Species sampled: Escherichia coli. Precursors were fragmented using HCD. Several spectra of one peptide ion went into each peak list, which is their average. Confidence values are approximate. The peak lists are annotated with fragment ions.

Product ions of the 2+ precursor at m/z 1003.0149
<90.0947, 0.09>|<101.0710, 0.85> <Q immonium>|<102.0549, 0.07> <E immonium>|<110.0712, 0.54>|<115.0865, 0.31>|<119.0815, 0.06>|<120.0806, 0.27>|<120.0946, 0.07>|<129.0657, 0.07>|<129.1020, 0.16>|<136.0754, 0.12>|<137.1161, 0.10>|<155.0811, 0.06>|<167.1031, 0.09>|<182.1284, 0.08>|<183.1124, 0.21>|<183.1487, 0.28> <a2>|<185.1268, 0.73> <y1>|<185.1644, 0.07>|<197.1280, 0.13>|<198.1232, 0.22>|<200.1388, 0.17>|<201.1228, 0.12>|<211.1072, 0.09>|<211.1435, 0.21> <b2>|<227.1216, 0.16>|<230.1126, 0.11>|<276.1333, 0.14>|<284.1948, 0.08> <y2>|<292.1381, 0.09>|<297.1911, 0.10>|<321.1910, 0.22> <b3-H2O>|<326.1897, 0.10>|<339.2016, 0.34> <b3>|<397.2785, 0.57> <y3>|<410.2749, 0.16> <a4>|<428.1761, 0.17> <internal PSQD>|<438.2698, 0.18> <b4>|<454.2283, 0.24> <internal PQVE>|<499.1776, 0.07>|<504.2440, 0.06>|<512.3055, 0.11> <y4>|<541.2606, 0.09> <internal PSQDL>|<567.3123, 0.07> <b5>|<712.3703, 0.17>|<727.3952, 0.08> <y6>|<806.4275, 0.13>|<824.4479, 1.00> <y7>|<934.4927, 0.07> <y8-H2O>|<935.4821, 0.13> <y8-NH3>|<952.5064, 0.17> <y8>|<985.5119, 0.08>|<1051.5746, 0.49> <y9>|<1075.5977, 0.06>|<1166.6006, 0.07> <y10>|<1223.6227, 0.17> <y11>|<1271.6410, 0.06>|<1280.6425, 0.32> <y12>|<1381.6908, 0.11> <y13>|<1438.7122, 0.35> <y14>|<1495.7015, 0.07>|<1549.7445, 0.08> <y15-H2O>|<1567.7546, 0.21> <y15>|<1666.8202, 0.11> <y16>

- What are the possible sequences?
  LPQVEGTGGDVQPSQDLVR[Label:13C(6)15N(4)] [firm]

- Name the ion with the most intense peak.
  The ion observed at m/z 824.4479 is y7. It represents the last 7 residues (PSQDLVR), charge 1+.